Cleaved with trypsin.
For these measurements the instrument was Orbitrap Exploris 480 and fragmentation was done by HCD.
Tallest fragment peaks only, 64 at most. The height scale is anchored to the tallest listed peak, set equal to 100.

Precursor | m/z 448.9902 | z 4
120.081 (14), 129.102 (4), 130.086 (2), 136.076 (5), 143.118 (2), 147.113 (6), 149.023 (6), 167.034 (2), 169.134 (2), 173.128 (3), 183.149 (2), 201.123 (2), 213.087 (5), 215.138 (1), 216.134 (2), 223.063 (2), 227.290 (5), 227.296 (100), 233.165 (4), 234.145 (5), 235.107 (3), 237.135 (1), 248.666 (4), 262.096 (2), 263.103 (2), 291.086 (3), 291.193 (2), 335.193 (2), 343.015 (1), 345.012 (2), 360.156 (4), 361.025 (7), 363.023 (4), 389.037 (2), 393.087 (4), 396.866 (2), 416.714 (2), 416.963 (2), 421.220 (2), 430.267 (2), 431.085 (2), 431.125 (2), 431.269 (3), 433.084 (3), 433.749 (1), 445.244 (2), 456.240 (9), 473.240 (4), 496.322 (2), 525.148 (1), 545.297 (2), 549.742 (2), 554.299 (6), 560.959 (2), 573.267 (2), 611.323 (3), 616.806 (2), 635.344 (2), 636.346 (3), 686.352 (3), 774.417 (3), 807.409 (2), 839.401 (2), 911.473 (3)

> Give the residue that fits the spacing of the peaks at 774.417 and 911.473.
The difference is 137.056, which corresponds to histidine (H), residue mass 137.059.

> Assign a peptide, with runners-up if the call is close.
LPDFVNPVHYDLHVK
Estimated confidence: 0.99

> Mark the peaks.
120.081 = imm. F, 456.240 = y7++, 554.299 = y9++, 147.113 = y1+, 136.076 = imm. Y, 129.102 = y1-H2O+, 248.666 = y4++, 360.156 = int(PDF), 473.240 = b4+, 774.417 = y6+, 911.473 = y7+, 611.323 = y10++, 686.352 = b6+, 445.244 = a4+, 130.086 = y1-NH3+, 573.267 = int(PDFVN), 183.149 = a2+, 545.297 = y9-H2O++, 496.322 = y4+

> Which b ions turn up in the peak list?
b4 and b6.

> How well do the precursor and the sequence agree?
Theoretical m/z = 448.9900, thus error = +0.5 ppm.

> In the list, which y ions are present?
y1, y4, y6, y7, y9 and y10.